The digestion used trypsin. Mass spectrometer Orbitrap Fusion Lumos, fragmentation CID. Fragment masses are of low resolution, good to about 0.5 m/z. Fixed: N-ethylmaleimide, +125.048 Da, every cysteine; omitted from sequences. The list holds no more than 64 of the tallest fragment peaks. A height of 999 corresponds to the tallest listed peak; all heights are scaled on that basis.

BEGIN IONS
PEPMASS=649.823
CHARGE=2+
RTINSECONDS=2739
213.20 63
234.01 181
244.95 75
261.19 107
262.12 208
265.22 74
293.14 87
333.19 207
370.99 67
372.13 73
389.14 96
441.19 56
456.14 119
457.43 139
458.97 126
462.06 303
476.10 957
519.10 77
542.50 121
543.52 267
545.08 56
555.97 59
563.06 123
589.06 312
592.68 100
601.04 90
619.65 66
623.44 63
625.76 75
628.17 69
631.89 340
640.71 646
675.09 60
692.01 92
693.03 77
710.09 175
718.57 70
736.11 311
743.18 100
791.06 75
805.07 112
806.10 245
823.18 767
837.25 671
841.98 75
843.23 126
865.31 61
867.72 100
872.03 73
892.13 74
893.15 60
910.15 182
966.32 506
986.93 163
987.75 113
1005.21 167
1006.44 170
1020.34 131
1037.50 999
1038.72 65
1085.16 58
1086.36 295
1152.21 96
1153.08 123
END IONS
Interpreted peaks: 261.19 y2 +NK; 389.14 y3 +Q; 476.10 y4 +S; 589.06 y5 +I; 736.11 y6 +F; 837.25 y7 +T; 966.32 y8 +E; 1037.50 y9 +A; 519.10 y9^2+; 592.68 y10^2+ +F; 262.12 b2 +NF; 333.19 b3 +A; 462.06 b4 +E; 563.06 b5 +T; 710.09 b6 +F; 823.18 b7 +I; 910.15 b8 +S; 1152.21 b10 +QN; 370.99 y3-H2O; 372.13 y3-NH3; 458.97 y4-NH3; 244.95 b2-NH3; 545.08 b5-H2O; 692.01 b6-H2O; 805.07 b7-H2O; 806.10 b7-NH3; 892.13 b8-H2O; 234.01 a2; 1020.34 b9-H2O or y9-NH3; 640.71 prec-H2O^2+
Interpretation: NFAETFISQNK
Estimated probability: 0.99
Elemental formula: C58H87N15O19
Theoretical neutral mass: 1297.6303 Da
Matched intensity: 68%
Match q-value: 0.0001
Order not shown by the fragments: none